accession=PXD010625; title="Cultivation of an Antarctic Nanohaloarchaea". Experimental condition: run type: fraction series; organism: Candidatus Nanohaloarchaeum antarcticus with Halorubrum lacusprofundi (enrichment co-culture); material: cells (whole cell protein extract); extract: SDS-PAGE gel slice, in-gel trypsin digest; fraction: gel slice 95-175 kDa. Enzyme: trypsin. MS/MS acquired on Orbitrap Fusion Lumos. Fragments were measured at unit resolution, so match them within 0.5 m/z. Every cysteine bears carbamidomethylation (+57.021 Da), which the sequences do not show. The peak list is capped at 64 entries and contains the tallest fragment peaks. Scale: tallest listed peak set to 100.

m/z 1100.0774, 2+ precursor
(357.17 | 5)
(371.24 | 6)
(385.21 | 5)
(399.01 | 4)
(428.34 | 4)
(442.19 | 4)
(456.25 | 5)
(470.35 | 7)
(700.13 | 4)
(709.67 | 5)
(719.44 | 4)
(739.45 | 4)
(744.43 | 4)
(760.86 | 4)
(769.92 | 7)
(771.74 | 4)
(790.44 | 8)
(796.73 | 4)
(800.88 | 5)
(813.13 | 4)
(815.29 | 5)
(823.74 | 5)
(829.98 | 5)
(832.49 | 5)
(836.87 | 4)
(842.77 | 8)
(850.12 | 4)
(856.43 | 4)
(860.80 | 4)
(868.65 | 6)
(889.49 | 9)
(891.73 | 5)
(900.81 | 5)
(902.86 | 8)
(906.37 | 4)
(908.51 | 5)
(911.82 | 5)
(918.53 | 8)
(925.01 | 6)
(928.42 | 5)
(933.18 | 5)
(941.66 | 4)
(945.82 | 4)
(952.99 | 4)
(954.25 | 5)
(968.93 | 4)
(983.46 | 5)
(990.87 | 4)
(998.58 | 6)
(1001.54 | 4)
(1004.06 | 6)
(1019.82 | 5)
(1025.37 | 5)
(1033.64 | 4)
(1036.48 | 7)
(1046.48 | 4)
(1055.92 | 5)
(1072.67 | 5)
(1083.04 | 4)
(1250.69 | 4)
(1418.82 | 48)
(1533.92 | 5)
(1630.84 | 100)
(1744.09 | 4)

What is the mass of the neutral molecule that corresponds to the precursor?
In daltons, 2198.140, from (m/z − 1.00728) × 2.

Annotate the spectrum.
y15 = 1630.84, y13 = 1418.82, y8 = 889.49, y7 = 790.44, y9 = 1036.48, y3 = 371.24, y14 = 1533.92, a4 = 357.17, b4 = 385.21, b5 = 456.25, y16 = 1744.09, a5 = 428.34, y11 = 1250.69

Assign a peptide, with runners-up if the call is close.
VVADALPDPATLFVSNSMPVR
Posterior probability: 99%

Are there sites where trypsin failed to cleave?
None.